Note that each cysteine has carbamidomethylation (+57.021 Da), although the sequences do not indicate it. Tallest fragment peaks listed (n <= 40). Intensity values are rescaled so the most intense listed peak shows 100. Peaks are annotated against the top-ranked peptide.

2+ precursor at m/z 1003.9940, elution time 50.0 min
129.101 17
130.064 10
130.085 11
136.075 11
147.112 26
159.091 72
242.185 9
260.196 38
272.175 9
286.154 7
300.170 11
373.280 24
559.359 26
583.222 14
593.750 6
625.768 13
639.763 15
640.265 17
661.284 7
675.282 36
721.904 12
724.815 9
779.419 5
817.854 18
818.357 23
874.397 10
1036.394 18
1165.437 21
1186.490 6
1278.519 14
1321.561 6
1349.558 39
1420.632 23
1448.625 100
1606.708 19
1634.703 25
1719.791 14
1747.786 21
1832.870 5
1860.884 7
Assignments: 147.112 is y1 +K, 260.196 is y2 +L, 373.280 is y3 +L, 559.359 is y4 +W, 721.904 is y12^2+, 779.419 is y13^2+ +D, 1036.394 is b9, 1165.437 is b10 +E, 583.222 is b10^2+, 1278.519 is b11 +I, 639.763 is b11^2+, 1349.558 is b12 +A, 675.282 is b12^2+, 1448.625 is b13 +V, 724.815 is b13^2+, 1634.703 is b14 +W, 817.854 is b14^2+, 1747.786 is b15 +L, 874.397 is b15^2+, 1860.884 is b16 +L, 129.101 is y1-18, 130.085 is y1-17, 242.185 is y2-18, 1321.561 is a12, 1420.632 is a13, 1606.708 is a14, 1719.791 is a15, 1832.870 is a16, 272.175 is internal WL-28, 286.154 is internal VW, 300.170 is internal WL, 136.075 is imm. Y, 159.091 is imm. W, 640.265 is b11^2+ isotope, 818.357 is b14^2+ isotope
Call: YGNDDERADEIAVWLLK, probability 0.99
Precursor error: -0.5 ppm
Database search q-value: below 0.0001
Measured neutral mass: 2005.973 Da

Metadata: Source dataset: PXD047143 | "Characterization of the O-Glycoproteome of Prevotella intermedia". Sample from Prevotella intermedia ATCC 25611 = DSM 20706. Digest: trypsin. Tandem mass spectra were obtained on Orbitrap Fusion Lumos.